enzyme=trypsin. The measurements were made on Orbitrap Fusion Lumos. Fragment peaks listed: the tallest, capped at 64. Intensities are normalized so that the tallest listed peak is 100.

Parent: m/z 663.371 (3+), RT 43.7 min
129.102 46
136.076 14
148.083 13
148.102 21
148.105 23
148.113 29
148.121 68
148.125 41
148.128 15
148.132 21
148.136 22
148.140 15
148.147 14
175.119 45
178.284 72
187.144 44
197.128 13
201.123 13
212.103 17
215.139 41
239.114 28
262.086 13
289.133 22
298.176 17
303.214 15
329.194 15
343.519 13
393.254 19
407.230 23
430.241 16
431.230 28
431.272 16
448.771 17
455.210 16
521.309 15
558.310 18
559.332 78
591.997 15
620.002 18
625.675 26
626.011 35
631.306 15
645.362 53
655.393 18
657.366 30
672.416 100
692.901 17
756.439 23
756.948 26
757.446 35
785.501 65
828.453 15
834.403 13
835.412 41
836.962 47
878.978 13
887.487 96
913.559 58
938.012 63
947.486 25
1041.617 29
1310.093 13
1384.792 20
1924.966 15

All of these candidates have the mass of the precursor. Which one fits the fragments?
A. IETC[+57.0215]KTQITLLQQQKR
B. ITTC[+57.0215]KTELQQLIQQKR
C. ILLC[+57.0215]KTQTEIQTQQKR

B
b and y ion matches: 6 for A, 19 for B and 5 for C.

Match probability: 0.99
Peak labels: 175.119 y(1), 303.214 y(2), 431.272 y(3), 559.332 y(4), 672.416 y(5), 785.501 y(6), 393.254 y(6)(2+), 913.559 y(7), 1041.617 y(8), 521.309 y(8)(2+), 1384.792 y(11), 692.901 y(11)(2+), 756.948 y(12)(2+), 836.962 y(13)(2+), 558.310 y(13)(3+), 887.487 y(14)(2+), 591.997 y(14)(3+), 938.012 y(15)(2+), 625.675 y(15)(3+), 215.139 b(2), 834.403 b(7), 947.486 b(8), 655.393 y(5)-NH3, 448.771 y(7)-NH3(2+), 828.453 y(13)-NH3(2+), 878.978 y(14)-NH3(2+), 197.128 b(2)-H2O, 298.176 b(3)-H2O, 187.144 a(2), 657.366 precursor-H2O(3+), 262.086 int TC[+57.0215], 289.133 int C[+57.0215]K, 626.011 y(15)(3+) 13C, 757.446 y(12)(2+) 13C